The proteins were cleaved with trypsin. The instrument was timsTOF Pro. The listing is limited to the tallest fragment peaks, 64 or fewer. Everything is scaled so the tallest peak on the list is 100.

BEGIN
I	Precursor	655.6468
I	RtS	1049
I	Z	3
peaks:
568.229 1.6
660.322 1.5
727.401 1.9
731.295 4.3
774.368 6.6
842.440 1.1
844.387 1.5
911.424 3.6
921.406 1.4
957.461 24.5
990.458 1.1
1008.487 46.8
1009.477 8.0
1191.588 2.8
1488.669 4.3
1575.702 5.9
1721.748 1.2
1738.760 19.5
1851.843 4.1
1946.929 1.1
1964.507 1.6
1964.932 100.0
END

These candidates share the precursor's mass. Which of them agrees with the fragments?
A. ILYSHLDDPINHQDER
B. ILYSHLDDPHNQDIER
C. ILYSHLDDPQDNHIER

ILYSHLDDPHNQDIER, labeled B. b and y ion matches: 9 for A, 11 for B and 9 for C.

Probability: 99%
Ions assigned:
660.322: y5
774.368: y6
911.424: y7
1008.487: y8
1488.669: y12
1575.702: y13
1738.760: y14
1851.843: y15
727.401: b6
842.440: b7
957.461: b8
990.458: y8-H2O
1721.748: y14-NH3
1964.932: prec